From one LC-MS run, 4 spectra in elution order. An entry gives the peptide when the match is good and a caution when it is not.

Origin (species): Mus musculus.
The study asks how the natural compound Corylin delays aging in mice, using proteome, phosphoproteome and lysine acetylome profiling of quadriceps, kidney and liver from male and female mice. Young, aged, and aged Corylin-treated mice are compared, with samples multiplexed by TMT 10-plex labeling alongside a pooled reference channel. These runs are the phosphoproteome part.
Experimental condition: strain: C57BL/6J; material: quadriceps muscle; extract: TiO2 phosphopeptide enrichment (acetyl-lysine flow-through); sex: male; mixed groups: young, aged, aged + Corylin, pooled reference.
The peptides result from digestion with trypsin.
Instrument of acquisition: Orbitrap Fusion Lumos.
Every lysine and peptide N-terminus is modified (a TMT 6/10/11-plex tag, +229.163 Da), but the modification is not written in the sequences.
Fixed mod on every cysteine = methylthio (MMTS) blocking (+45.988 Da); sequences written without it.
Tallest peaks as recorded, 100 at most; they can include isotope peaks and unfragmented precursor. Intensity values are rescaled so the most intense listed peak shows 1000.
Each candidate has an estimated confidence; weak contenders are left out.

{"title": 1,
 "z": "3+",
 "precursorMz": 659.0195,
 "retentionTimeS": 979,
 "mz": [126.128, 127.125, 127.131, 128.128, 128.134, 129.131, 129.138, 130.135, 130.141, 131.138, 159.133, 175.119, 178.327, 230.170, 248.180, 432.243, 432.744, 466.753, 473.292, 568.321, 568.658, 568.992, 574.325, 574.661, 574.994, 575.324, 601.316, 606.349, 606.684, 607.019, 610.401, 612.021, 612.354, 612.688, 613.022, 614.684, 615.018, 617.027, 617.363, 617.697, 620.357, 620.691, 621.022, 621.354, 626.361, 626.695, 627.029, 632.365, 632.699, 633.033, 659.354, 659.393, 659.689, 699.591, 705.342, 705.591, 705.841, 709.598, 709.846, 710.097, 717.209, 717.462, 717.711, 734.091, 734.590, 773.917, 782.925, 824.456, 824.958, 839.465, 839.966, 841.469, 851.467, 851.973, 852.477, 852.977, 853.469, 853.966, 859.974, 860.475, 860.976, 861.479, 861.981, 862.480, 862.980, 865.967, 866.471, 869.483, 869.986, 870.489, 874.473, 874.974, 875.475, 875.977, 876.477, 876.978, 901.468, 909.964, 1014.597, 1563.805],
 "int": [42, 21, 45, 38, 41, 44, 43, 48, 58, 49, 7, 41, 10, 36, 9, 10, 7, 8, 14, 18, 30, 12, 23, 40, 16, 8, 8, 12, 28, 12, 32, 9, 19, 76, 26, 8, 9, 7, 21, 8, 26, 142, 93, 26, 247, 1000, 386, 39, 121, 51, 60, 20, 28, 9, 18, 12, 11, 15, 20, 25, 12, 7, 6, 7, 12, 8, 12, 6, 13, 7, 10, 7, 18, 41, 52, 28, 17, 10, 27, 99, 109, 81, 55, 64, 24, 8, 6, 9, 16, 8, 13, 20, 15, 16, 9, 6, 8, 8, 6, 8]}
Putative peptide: GATKESS(ph)EKDR, 30%; else GATKES(ph)SEKDR, 25%
Positional isomers that this scan does not fully resolve.
Ion assignments, taking the likeliest candidate: 126.128 = tag reporter, 127.125 = tag reporter, 127.131 = tag reporter, 128.128 = tag reporter, 128.134 = tag reporter, 129.131 = tag reporter, 129.138 = tag reporter, 130.135 = tag reporter, 130.141 = tag reporter, 131.138 = tag reporter, 175.119 = y1+, 230.170 = cleaved tag, 466.753 = y6-H3PO4++, 473.292 = b5++, 626.361 = p-H3PO4+++, 851.973 = b10-H3PO4++, 852.477 = b10-H3PO4++ isotope, 852.977 = b10-H3PO4++ 2nd isotope, 1014.597 = b6-H2O+

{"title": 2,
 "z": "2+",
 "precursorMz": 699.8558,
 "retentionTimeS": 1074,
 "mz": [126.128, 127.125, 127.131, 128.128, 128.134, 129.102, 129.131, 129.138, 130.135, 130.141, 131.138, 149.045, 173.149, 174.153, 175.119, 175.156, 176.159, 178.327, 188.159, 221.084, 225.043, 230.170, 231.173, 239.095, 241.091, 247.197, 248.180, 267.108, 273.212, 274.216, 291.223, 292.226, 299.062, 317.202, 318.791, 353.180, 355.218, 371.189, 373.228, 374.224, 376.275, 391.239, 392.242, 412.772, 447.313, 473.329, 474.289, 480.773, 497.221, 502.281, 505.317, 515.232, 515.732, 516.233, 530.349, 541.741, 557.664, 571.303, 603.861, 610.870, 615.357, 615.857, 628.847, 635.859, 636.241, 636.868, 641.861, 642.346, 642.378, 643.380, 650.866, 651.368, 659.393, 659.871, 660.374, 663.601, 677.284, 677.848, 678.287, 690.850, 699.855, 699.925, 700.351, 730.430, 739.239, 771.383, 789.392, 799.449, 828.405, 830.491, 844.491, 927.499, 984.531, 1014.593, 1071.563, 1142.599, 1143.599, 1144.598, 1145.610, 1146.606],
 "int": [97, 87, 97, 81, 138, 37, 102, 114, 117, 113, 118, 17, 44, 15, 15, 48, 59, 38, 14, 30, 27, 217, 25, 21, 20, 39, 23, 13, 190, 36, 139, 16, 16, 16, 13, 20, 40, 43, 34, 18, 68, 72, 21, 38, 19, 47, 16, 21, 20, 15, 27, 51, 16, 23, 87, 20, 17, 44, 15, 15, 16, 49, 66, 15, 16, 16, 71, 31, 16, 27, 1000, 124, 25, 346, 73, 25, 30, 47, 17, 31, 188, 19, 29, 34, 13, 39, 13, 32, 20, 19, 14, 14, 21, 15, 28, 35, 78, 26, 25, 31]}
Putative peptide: SGQS(ph)AEGPK, 99%
Cleavages seen: 8 of 8
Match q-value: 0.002
Protein: Alpha-protein kinase 1 (Alpk1, Q9CXB8)
Ion assignments: 126.128 = tag reporter, 127.125 = tag reporter, 127.131 = tag reporter, 128.128 = tag reporter, 128.134 = tag reporter, 129.131 = tag reporter, 129.138 = tag reporter, 130.135 = tag reporter, 130.141 = tag reporter, 131.138 = tag reporter, 230.170 = cleaved tag, 231.173 = cleaved tag isotope, 317.202 = b1+, 374.224 = b2+, 376.275 = y1+, 473.329 = y2+, 474.289 = a3+, 502.281 = b3+, 530.349 = y3+, 571.303 = b4-H3PO4+, 642.346 = b5-H3PO4+, 650.866 = p-H3PO4++, 651.368 = p-H3PO4++ isotope, 659.393 = y4+, 690.850 = p-H2O++, 699.855 = p++, 700.351 = p++ isotope, 730.430 = y5+, 771.383 = b6-H3PO4+, 799.449 = y6-H3PO4+, 828.405 = b7-H3PO4+, 984.531 = y8-H3PO4+

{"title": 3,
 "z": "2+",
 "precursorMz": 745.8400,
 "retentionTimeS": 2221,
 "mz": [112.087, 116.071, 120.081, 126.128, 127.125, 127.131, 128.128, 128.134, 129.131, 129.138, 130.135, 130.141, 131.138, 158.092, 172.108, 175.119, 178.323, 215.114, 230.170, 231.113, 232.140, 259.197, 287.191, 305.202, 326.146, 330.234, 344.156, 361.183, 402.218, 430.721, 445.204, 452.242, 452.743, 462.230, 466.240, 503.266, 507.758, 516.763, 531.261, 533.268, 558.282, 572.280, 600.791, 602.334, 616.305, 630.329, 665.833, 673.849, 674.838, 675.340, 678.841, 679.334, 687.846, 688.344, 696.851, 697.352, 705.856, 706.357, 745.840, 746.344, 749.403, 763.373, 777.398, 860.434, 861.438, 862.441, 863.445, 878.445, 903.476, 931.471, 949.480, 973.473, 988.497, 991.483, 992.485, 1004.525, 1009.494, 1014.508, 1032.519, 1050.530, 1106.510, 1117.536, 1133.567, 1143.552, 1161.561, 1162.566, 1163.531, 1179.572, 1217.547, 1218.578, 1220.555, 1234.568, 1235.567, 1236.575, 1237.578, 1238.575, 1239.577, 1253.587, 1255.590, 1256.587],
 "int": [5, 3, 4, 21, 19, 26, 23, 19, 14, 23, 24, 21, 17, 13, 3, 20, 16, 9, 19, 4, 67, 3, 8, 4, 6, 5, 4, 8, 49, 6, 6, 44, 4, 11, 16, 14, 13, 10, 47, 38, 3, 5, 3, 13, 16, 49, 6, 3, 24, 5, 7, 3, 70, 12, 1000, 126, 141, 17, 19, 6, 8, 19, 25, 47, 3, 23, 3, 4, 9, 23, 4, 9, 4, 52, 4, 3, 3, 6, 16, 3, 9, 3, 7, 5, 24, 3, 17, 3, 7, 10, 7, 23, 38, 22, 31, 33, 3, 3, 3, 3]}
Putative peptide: GDEVFT(ph)ATEGR, 99%
Cleavages seen: 10 of 10
Protein: Myosin-binding protein C, fast-type (Mybpc2, Q5XKE0)
Ion assignments: 112.087 = imm. R-NH3, 120.081 = imm. F, 126.128 = tag reporter, 127.125 = tag reporter, 127.131 = tag reporter, 128.128 = tag reporter, 128.134 = tag reporter, 129.131 = tag reporter, 129.138 = tag reporter, 130.135 = tag reporter, 130.141 = tag reporter, 131.138 = tag reporter, 158.092 = y1-NH3+, 175.119 = y1+, 215.114 = y2-NH3+, 230.170 = cleaved tag, 232.140 = y2+, 259.197 = a1+, 287.191 = b1+, 344.156 = y3-NH3+, 361.183 = y3+, 402.218 = b2+, 445.204 = y4-NH3+, 462.230 = y4+, 503.266 = a3+, 531.261 = b3+, 533.268 = y5+, 602.334 = a4+, 616.305 = y6-H3PO4+, 630.329 = b4+, 696.851 = p-H3PO4++, 697.352 = p-H3PO4++ isotope, 745.840 = p++, 746.344 = p++ isotope, 749.403 = a5+, 763.373 = y7-H3PO4+, 777.398 = b5+, 860.434 = b6-H3PO4+, 861.438 = b6-H3PO4+ isotope, 862.441 = y8-H3PO4+, 863.445 = y8-H3PO4+ isotope, 931.471 = b7-H3PO4+, 991.483 = y9-H3PO4+, 992.485 = y9-H3PO4+ isotope, 1032.519 = b8-H3PO4+, 1106.510 = y10-H3PO4+, 1161.561 = b9-H3PO4+, 1162.566 = b9-H3PO4+ isotope, 1218.578 = b10-H3PO4+

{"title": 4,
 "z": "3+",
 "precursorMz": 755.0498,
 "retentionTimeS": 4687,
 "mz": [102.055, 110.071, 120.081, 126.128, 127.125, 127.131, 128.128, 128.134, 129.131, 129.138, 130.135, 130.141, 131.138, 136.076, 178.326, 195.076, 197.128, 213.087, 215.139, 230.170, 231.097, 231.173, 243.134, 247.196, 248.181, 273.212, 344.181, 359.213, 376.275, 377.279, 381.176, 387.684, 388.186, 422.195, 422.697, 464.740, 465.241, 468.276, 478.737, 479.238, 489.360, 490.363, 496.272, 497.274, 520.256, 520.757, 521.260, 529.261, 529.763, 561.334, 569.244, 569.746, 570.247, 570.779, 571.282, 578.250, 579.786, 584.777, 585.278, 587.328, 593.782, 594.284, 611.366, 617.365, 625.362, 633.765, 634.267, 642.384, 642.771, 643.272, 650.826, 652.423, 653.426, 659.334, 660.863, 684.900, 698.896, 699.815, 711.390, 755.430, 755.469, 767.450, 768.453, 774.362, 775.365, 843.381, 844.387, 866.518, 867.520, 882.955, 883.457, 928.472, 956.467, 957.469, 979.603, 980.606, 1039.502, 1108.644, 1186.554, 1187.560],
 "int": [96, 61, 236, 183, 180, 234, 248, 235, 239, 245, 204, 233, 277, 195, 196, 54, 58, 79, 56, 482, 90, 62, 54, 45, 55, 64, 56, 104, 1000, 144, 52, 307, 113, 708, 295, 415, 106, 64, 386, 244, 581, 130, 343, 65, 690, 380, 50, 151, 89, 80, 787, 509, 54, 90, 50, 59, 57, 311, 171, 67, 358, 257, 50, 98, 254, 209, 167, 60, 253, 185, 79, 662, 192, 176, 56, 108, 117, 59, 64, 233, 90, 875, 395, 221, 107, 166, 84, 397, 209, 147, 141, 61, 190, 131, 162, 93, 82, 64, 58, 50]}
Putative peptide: EHYDS(ph)LTELVDYLK, 99%
Cleavages seen: 11 of 13
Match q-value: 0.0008
Protein: Metalloreductase STEAP4 (Steap4, Q923B6)
Ion assignments: 102.055 = imm. E, 110.071 = imm. H, 126.128 = tag reporter, 127.125 = tag reporter, 127.131 = tag reporter, 128.128 = tag reporter, 128.134 = tag reporter, 129.131 = tag reporter, 129.138 = tag reporter, 130.135 = tag reporter, 130.141 = tag reporter, 131.138 = tag reporter, 136.076 = imm. Y, 197.128 = LT-H2O internal, 213.087 = TE-H2O internal, 215.139 = LT internal, 230.170 = cleaved tag, 231.097 = TE internal, 231.173 = cleaved tag isotope, 243.134 = EL internal, 344.181 = LTE internal, 359.213 = b1+, 376.275 = y1+, 377.279 = y1+ isotope, 387.684 = b4++, 388.186 = b4++ isotope, 422.195 = b5-H3PO4++, 422.697 = b5-H3PO4++ isotope, 468.276 = a2+, 478.737 = b6-H3PO4++, 479.238 = b6-H3PO4++ isotope, 489.360 = y2+, 490.363 = y2+ isotope, 496.272 = b2+, 497.274 = b2+ isotope, 529.261 = b7-H3PO4++, 529.763 = b7-H3PO4++ isotope, 569.244 = b7-H2O++, 569.746 = b7-H2O++ isotope, 570.247 = b7-H2O++ 2nd isotope, 578.250 = b7++, 593.782 = b8-H3PO4++, 594.284 = b8-H3PO4++ isotope, 633.765 = b8-H2O++, 634.267 = b8-H2O++ isotope, 642.771 = b8++, 643.272 = b8++ isotope, 652.423 = y3+, 653.426 = y3+ isotope, 659.334 = b3+, 767.450 = y4+, 768.453 = y4+ isotope, 774.362 = b4+, 775.365 = b4+ isotope, 843.381 = b5-H3PO4+, 844.387 = b5-H3PO4+ isotope, 866.518 = y5+, 867.520 = y5+ isotope, 956.467 = b6-H3PO4+, 957.469 = b6-H3PO4+ isotope, 979.603 = y6+, 980.606 = y6+ isotope, 1108.644 = y7+, 1186.554 = b8-H3PO4+, 1187.560 = b8-H3PO4+ isotope